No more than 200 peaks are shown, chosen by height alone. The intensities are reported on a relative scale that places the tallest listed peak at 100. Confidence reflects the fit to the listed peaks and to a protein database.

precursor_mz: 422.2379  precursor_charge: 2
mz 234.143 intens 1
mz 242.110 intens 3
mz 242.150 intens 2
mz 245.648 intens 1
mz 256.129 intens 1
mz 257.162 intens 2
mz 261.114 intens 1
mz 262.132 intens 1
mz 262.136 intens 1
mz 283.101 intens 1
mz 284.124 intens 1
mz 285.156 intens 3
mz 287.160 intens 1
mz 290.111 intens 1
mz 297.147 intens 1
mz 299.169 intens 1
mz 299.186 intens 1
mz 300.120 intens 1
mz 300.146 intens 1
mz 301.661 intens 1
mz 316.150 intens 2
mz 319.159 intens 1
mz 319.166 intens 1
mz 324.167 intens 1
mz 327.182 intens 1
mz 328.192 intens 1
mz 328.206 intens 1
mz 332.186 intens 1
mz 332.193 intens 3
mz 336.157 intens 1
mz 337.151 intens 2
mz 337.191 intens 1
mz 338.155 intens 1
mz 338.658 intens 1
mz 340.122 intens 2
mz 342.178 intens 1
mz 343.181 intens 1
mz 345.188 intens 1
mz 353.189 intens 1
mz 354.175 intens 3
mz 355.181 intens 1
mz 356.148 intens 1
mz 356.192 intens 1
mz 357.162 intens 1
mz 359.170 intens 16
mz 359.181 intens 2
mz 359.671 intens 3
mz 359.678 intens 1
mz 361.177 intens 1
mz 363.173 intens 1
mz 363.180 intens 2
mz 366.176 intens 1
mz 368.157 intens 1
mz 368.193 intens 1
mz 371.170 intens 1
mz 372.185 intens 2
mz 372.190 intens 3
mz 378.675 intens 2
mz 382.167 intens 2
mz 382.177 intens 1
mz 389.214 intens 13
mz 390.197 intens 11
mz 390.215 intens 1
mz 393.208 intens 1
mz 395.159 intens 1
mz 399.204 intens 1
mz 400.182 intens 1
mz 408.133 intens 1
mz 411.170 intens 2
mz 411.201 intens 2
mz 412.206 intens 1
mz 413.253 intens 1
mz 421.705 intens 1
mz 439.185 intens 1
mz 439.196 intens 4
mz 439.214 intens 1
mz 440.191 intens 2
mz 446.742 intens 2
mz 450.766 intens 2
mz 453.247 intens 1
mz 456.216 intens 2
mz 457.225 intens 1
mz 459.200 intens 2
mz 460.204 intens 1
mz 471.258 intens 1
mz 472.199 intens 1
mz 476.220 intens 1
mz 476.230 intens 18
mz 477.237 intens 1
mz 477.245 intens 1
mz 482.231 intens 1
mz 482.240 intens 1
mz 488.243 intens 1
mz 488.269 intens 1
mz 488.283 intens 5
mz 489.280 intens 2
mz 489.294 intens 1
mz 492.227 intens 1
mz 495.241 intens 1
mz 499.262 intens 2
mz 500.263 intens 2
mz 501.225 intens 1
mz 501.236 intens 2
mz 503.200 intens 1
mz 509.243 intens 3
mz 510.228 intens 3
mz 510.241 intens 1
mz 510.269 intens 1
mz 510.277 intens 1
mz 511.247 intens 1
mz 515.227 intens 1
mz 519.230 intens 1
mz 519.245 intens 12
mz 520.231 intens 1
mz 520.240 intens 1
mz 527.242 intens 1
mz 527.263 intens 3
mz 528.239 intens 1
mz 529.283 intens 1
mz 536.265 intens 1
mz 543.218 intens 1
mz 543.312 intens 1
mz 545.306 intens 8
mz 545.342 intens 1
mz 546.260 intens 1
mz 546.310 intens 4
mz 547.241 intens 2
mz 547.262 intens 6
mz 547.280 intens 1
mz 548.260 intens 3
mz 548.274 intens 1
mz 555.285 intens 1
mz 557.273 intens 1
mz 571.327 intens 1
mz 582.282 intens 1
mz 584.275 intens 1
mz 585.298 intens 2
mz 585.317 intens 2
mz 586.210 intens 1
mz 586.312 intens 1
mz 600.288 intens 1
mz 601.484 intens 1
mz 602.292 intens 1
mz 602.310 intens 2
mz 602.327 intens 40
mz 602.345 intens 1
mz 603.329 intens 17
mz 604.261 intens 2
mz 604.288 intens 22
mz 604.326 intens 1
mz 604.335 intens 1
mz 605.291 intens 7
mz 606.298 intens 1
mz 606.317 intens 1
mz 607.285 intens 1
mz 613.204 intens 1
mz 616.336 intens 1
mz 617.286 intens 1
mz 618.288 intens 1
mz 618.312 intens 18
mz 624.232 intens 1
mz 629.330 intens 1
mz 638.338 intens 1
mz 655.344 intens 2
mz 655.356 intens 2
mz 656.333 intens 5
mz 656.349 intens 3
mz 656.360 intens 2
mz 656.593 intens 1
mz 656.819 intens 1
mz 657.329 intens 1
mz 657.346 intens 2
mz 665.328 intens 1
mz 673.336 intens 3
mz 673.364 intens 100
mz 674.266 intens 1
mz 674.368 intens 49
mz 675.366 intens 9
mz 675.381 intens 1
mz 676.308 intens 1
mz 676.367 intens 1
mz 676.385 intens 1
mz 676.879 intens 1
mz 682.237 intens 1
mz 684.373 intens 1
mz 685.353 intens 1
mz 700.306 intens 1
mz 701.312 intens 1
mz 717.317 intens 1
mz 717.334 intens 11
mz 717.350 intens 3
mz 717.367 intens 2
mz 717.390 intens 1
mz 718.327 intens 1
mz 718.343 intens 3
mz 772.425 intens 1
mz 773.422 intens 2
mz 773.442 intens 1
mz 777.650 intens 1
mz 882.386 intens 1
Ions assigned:
332.193	y3
389.214	y4
488.283	y5
545.306	y6
602.327	y7
673.364	y8
772.425	y9
242.150	b3
299.169	b4
356.192	b5
372.190	y4-NH3
471.258	y5-NH3
585.298	y7-NH3
656.333	y8-NH3
285.156	VAGG internal
342.178	VGNA internal
390.215	y4 13C
546.310	y6 13C
603.329	y7 13C
674.368	y8 13C
675.366	y8 13C2
676.367	y8 13C3
Peptide call: AVAGGVGNAK
Match probability: 99%
Mods: none
Formula: C35H62N12O12
Precursor mass error: +0.3 ppm
Backbone bonds with an ion: 7 of 9
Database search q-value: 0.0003
Protein: Branched-chain-amino-acid aminotransferase (NEF87_001448, A0ABY6HNS4)
Position in protein: 184-193
Protein's organism: Candidatus Lokiarchaeum
Measured neutral mass: 842.461 Da

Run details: Material from Candidatus Lokiarchaeum ossiferum was analysed. Conditions of this sample: material: formaldehyde-crosslinked cell lysate; treatment: anti-Lokiactin antibody pull-down; extract: immunoprecipitation, on-bead digest. The sample was digested using trypsin. Instrument used: timsTOF HT.